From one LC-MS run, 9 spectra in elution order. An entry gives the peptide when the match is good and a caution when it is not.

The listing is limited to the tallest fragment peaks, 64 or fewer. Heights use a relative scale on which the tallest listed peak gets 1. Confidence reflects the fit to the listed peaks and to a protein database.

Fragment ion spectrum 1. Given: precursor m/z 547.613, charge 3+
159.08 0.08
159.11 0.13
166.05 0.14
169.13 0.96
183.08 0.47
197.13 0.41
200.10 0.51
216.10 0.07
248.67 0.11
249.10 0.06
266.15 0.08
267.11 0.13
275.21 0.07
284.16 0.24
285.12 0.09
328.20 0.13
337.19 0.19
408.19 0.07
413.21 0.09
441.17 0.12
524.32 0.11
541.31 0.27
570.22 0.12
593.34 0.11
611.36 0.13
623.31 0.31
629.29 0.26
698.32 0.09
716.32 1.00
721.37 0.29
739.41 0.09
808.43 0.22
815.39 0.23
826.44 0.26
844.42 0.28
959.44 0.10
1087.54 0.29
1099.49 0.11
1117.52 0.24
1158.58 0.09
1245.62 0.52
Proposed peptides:
1) AQPVSAGSVSSEHEKK - 0.90
Explained intensity: 39%
Organism: Pseudomonas aeruginosa
Residues the ladder does not order: A1-Q2, P3-V4, G7-V9, S10-E12, H13-E14
Peaks accounted for: b2-NH3 183.08, b2 200.10, SAG internal 216.10, PVS-H2O internal 266.15, y2 275.21, PVS internal 284.16, SSEH internal 441.17, y4 541.31, y12²⁺ 623.31, y14²⁺ 721.37, y7 844.42, y10 1087.54, y11 1158.58, y12 1245.62

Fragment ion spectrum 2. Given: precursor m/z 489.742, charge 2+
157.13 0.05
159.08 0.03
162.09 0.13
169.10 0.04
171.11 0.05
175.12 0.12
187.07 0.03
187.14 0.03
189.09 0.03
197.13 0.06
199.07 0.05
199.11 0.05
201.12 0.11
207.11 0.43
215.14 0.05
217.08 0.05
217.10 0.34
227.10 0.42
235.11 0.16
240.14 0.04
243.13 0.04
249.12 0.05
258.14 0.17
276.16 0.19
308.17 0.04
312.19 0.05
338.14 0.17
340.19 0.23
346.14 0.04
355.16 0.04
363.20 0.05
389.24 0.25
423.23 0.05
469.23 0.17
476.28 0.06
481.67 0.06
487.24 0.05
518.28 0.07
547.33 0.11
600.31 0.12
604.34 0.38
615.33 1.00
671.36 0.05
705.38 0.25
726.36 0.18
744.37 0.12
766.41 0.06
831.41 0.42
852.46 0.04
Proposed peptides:
1) FSEPEIEK - 0.99
Explained intensity: 66%
Organism: Pseudomonas aeruginosa
Residues the ladder does not order: E7-K8
Peaks accounted for: SE-CO internal 189.09, SE-H2O internal 199.07, EP-CO internal 199.11, a2 207.11, EI-CO internal 215.14, SE internal 217.08, b2-H2O 217.10, EP internal 227.10, b2 235.11, EI internal 243.13, y2-H2O 258.14, y2 276.16, y5²⁺ 308.17, PEI internal 340.19, b3-H2O 346.14, y3 389.24, EPEI internal 469.23, y4 518.28, y5 615.33, y6-H2O 726.36, y6 744.37, y7 831.41

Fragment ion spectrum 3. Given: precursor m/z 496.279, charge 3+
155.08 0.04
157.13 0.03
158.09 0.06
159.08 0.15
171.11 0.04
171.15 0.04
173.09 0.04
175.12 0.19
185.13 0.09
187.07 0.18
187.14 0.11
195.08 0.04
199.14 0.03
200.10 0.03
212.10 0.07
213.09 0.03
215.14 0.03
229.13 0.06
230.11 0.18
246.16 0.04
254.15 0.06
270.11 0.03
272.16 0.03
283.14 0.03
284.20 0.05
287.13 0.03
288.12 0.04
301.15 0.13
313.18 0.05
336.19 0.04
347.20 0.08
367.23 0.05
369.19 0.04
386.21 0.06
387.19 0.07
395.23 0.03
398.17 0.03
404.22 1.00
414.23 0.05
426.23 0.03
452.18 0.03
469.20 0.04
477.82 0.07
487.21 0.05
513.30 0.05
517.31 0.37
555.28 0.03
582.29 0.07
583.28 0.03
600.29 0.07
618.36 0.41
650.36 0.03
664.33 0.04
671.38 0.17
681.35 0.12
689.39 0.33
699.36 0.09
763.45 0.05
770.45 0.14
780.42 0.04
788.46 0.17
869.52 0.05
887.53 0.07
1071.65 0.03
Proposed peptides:
1) GETQALVVATLGTAR - 0.99
Explained intensity: 88%
Organism: Pseudomonas aeruginosa
Residues the ladder does not order: G1-E2
Peaks accounted for: AT-H2O internal 155.08, AL-CO internal 157.13, y1-NH3 158.09, a2 159.08, VA internal 171.11, VV-CO internal 171.15, AT internal 173.09, y1 175.12, AL internal 185.13, b2 187.07, TL-CO internal 187.14, VV internal 199.14, QA internal 200.10, TQ-H2O internal 212.10, TL internal 215.14, y2-NH3 229.13, TQ internal 230.11, y2 246.16, VAT-H2O internal 254.15, b3-H2O 270.11, VAT internal 272.16, TQA-H2O internal 283.14, ALV internal 284.20, b3 288.12, TQA internal 301.15, QAL internal 313.18, y7-H2O²⁺ 336.19, y3 347.20, y4-NH3 387.19, b4-H2O 398.17, y4 404.22, TQAL internal 414.23, b5-H2O 469.20, b5 487.21, y5 517.31, b6-H2O 582.29, y6 618.36, y7-H2O 671.38, b7-H2O 681.35, y7 689.39, b7 699.36, y8-H2O 770.45, b8-H2O 780.42, y8 788.46, y9-H2O 869.52, y9 887.53, y11 1071.65

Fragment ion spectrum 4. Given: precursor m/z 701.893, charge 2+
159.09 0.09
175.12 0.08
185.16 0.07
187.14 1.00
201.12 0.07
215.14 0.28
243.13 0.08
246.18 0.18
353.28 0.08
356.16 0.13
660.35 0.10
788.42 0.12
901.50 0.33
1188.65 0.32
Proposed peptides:
1) TLSTVLQLDGEVK - 0.90
Explained intensity: 82%
Organism: Pseudomonas aeruginosa
Residues the ladder does not order: T1-L2, S3-V5, L8-E11, V12-K13
Peaks accounted for: a2 187.14, LS internal 201.12, b2 215.14, y2 246.18, y6 660.35, y7 788.42, y8 901.50, y11 1188.65

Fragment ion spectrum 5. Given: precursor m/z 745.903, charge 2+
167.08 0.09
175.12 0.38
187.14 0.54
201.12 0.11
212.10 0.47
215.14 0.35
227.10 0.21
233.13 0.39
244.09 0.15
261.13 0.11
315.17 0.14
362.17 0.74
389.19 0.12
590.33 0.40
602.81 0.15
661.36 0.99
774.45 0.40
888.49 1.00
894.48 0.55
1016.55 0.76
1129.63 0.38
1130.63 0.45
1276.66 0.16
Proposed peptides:
1) TIM[+15.9949]LQNIASNITR - 0.99
Explained intensity: 79%
Organism: Pseudomonas aeruginosa
Residues the ladder does not order: T1-I2, S9-T12
Peaks accounted for: y1 175.12, a2 187.14, b2 215.14, IM[+15.9949]-CO internal 233.13, IM[+15.9949] internal 261.13, SNI internal 315.17, b3 362.17, y5 590.33, y6 661.36, y7 774.45, y8 888.49, y9 1016.55, y10 1129.63, y10 M+1 1130.63, y11 1276.66

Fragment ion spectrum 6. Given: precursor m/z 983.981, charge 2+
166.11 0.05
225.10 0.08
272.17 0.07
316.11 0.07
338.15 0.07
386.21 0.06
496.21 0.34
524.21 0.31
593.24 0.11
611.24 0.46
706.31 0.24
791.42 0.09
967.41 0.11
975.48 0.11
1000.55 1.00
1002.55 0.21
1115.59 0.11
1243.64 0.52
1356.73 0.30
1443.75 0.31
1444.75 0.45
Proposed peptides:
1) ADEAHSIGADPLAGYLNPR - 0.90
Explained intensity: 93%
Organism: Pseudomonas aeruginosa
Residues the ladder does not order: A1-E3, A4-H5, G8-A9, P11-L16, P18-R19
Peaks accounted for: HS internal 225.10, y2 272.17, b3 316.11, EAH internal 338.15, y3 386.21, a5 496.21, b5 524.21, b6-H2O 593.24, b6 611.24, b7-H2O 706.31, b10 967.41, prec-NH3²⁺ 975.48, y9 1000.55, y10 1115.59, y12 1243.64, y13 1356.73, y14 1443.75, y14 M+1 1444.75

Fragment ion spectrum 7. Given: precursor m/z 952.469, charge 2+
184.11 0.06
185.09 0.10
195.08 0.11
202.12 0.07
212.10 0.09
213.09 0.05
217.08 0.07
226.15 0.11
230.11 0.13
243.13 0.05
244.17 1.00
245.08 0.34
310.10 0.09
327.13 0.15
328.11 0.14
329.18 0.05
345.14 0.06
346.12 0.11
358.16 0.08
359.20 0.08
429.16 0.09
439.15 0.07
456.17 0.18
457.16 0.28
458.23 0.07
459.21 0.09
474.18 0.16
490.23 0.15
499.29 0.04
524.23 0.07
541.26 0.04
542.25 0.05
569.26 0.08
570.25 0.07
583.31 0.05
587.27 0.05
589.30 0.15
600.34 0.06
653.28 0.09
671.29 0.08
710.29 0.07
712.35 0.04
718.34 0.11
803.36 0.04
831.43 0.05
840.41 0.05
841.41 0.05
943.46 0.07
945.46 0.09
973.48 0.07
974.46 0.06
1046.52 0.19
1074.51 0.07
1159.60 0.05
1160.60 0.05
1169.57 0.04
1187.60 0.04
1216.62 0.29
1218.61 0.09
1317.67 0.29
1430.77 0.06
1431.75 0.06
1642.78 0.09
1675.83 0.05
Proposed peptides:
1) QTDELTGLTNIEVMDPK - 0.99
Explained intensity: 74%
Organism: Pseudomonas aeruginosa
Residues the ladder does not order: Q1-T2, P16-K17
Peaks accounted for: a2 202.12, b2-H2O 212.10, b2-NH3 213.09, TD internal 217.08, y2-H2O 226.15, b2 230.11, EL internal 243.13, y2 244.17, DE internal 245.08, b3-H2O 327.13, b3-NH3 328.11, LTN internal 329.18, b3 345.14, TDE internal 346.12, DEL internal 358.16, y3 359.20, b4-H2O 456.17, b4-NH3 457.16, TNIE internal 458.23, TDEL internal 459.21, b4 474.18, y4 490.23, b5-H2O 569.26, b5 587.27, y5 589.30, b6-NH3 671.29, y6 718.34, y7 831.43, b8-H2O 840.41, prec-H2O²⁺ 943.46, y8 945.46, y9 1046.52, y10 1159.60, y10 M+1 1160.60, b11-NH3 1169.57, y11 1216.62, y12 1317.67

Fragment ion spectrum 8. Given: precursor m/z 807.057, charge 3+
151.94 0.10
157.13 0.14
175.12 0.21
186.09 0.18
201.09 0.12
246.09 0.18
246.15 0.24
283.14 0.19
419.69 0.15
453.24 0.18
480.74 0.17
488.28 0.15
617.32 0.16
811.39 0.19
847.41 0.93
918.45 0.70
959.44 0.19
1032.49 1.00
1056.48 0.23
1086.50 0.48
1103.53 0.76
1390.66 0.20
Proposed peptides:
1) MNPGQGISAAEFIANATEEEIAR - 0.90
Explained intensity: 83%
Organism: Pseudomonas aeruginosa
Residues the ladder does not order: M1-N2, P3-E11, F12-I13, T17-E18, E20-I21
Peaks accounted for: y1 175.12, GQ internal 186.09, AE internal 201.09, b2 246.09, y2 246.15, PGQ internal 283.14, PGQGI internal 453.24, y4 488.28, y5 617.32, y7 847.41, y8 918.45, y9 1032.49, b11 1056.48, y10-NH3 1086.50, y10 1103.53

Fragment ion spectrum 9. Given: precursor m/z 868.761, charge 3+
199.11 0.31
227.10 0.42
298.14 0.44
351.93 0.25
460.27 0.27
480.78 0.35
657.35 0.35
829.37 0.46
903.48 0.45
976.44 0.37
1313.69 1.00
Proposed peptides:
1) SPAEMAELFSDLPEALENTVEIAK - 0.60
Peaks accounted for: PE-CO internal 199.11, PE internal 227.10, PAE internal 298.14, y4 460.27, y12²⁺ 657.35, b8 829.37, y8 903.48, b9 976.44, y12 1313.69

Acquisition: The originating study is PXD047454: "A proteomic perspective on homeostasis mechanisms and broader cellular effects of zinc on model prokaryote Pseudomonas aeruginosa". The sample was taken from Pseudomonas aeruginosa PAO1. Experimental condition: material: cells; medium: M9 minimal medium; time: 16 h (mid-log phase). The digestion used trypsin. MS used: Q Exactive.